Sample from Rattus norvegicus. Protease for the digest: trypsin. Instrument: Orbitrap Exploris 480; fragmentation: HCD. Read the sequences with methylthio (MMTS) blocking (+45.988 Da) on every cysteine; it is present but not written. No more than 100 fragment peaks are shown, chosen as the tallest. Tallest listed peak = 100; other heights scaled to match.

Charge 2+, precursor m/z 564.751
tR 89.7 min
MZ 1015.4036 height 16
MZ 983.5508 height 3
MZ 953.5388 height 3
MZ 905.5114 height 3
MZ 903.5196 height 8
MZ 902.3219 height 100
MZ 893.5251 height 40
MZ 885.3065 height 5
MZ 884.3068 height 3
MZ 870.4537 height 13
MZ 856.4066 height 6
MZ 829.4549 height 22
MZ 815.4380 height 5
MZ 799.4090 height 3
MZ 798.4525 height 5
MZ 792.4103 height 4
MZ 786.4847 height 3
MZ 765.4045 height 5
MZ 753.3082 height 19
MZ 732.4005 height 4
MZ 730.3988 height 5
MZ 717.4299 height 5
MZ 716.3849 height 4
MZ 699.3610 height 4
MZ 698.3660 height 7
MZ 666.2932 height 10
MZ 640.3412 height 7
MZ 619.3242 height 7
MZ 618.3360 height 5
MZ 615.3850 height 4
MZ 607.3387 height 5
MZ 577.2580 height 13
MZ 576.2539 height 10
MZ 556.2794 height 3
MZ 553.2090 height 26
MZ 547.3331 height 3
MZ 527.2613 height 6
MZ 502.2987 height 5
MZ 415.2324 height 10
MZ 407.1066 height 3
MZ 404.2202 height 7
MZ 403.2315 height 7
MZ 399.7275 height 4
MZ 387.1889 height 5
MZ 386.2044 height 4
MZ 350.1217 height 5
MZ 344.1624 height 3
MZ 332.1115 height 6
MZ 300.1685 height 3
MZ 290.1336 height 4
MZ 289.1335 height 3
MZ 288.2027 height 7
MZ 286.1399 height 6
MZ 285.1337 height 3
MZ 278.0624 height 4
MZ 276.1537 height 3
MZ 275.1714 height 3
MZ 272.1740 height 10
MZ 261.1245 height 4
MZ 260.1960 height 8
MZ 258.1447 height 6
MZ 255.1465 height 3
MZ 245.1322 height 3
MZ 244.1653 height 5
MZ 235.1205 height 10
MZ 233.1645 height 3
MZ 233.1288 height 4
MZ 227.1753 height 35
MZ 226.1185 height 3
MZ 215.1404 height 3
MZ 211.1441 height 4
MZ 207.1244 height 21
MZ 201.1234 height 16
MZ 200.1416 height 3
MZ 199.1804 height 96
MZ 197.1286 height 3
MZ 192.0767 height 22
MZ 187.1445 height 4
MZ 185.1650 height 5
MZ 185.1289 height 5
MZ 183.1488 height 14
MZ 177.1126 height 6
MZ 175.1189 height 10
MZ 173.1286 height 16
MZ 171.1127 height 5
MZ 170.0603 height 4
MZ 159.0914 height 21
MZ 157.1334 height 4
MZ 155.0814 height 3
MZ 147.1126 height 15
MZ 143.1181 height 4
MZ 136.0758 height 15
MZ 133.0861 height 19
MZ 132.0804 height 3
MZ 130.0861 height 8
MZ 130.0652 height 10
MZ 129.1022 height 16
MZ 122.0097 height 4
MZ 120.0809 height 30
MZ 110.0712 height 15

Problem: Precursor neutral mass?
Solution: Taking the proton mass 1.00728 off the m/z and then multiplying by 2 gives 1127.487 Da.

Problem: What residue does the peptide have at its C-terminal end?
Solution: Lysine [K].

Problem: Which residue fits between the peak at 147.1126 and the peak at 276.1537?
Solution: A residue mass of 129.0426, that of glutamate (E), matches the observed gap of 129.0411.

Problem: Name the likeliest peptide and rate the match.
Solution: LLCSICQEK (99%)

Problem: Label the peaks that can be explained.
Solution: y1 at 147.1126, y2 at 276.1537, y4 at 553.2090, y5 at 666.2932, y7 at 902.3219, y8 at 1015.4036, b2 at 227.1753, y1-H2O at 129.1022, y1-NH3 at 130.0861, y2-H2O at 258.1447, y3-H2O at 386.2044, y3-NH3 at 387.1889, y7-H2O at 884.3068, a2 at 199.1804, LCS-H2O internal at 332.1115, LCS internal at 350.1217, CQE internal at 407.1066

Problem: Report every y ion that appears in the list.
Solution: y1, y2, y4, y5, y7 and y8.

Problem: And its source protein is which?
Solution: Similar to human chromosome 19 open reading frame 12 (C1h19orf12, D3ZWS2), residues 15 to 23.

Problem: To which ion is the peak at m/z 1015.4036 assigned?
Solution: Peak m/z 1015.4036 -> y8: the last 8 residues (LCSICQEK), charge 1+.